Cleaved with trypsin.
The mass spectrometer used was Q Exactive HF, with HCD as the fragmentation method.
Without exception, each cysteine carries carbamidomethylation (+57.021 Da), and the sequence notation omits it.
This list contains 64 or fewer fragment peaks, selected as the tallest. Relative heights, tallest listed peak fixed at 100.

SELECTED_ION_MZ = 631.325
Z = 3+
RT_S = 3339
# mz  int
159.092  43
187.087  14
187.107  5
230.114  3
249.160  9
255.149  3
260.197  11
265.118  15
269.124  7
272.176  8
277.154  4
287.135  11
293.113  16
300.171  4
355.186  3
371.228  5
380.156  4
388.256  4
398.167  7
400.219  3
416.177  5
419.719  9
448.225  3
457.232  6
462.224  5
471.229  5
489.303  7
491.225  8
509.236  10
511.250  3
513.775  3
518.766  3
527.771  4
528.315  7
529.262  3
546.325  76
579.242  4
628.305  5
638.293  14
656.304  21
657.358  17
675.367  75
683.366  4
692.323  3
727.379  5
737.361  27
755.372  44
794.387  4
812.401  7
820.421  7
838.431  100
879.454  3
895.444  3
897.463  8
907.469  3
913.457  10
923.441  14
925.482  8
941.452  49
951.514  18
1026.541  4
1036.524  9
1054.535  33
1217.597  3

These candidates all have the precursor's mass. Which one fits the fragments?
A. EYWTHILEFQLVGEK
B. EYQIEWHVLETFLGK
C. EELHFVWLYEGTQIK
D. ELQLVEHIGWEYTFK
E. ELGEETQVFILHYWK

(C)

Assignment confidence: confident, 99%
Annotation: 159.092 imm. W | 230.114 internal-TQ | 249.160 internal-LY-CO | 260.197 y(2)+ | 265.118 internal-YE-CO | 269.124 internal-GTQ-H2O | 272.176 internal-WL-CO | 277.154 internal-LY | 287.135 internal-GTQ | 293.113 internal-YE | 300.171 internal-WL | 371.228 y(3)-NH3+ | 388.256 y(3)+ | 400.219 internal-GTQI | 416.177 internal-EGTQ | 419.719 y(7)++ | 462.224 b(7)-H2O++ | 471.229 b(7)++ | 489.303 y(4)+ | 491.225 b(4)-H2O+ | 509.236 b(4)+ | 518.766 b(8)-H2O++ | 527.771 b(8)++ | 528.315 y(5)-H2O+ | 546.325 y(5)+ | 628.305 a(5)+ | 638.293 b(5)-H2O+ | 656.304 b(5)+ | 657.358 y(6)-H2O+ | 675.367 y(6)+ | 683.366 y(11)-H2O++ | 727.379 a(6)+ | 737.361 b(6)-H2O+ | 755.372 b(6)+ | 820.421 y(7)-H2O+ | 838.431 y(7)+ | 913.457 a(7)+ | 923.441 b(7)-H2O+ | 941.452 b(7)+ | 951.514 y(8)+ | 1026.541 a(8)+ | 1036.524 b(8)-H2O+ | 1054.535 b(8)+ | 1217.597 b(9)+